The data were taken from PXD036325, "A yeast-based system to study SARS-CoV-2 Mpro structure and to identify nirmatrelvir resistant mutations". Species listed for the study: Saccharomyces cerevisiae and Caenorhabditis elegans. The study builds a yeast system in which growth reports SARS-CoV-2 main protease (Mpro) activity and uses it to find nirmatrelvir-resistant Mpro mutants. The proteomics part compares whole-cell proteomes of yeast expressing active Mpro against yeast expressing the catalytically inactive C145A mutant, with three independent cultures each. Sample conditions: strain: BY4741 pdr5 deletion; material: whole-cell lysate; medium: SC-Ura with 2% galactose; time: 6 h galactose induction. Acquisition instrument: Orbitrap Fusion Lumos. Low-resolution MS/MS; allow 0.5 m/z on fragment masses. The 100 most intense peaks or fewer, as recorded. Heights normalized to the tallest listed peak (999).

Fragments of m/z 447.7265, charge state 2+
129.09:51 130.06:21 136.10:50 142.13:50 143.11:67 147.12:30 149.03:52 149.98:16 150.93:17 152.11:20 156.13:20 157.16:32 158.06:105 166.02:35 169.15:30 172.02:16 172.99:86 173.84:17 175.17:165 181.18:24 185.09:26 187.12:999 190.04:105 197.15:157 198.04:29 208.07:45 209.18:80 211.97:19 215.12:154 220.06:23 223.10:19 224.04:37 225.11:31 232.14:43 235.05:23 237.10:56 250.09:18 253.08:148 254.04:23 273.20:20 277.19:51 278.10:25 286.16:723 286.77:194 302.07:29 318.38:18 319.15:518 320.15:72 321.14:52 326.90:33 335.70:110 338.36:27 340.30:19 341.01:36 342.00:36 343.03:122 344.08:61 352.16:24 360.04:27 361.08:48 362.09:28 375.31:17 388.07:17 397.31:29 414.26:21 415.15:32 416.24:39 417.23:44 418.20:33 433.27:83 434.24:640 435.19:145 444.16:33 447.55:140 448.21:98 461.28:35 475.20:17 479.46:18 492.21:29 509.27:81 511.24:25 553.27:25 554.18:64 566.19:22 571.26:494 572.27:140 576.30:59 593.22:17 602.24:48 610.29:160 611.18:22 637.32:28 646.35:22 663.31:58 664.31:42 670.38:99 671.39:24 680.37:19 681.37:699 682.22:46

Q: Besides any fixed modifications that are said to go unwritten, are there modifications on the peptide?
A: Yes, modified as follows: ammonia loss on the N-terminus.

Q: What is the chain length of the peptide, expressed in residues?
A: Peptide length = 8 residues.

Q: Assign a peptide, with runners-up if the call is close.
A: [Ammonia-loss]-QIVHDSGR
Posterior probability: 99%

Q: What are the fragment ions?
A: 157.16 [y1-H2O] | 158.06 [y1-NH3] | 175.17 [y1] | 197.15 [a2] | 208.07 [b2-NH3] | 215.12 [y2-NH3] | 232.14 [y2] | 286.16 [y5++] | 319.15 [y3] | 335.70 [y6++] | 416.24 [y4-H2O] | 417.23 [y4-NH3] | 433.27 [a4] | 434.24 [y4] | 435.19 [y4 isotope] | 461.28 [b4] | 553.27 [y5-H2O] | 571.26 [y5] | 572.27 [y5 isotope] | 576.30 [b5] | 646.35 [b6-NH3] | 663.31 [b6] | 670.38 [y6] | 671.39 [y6 isotope]

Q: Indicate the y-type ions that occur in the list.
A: y1, y2, y3, y4, y5 and y6.

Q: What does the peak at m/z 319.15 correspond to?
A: m/z 319.15 is due to y3, that is, the last 3 residues (SGR), charge 1+.

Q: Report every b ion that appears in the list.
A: b4, b5 and b6.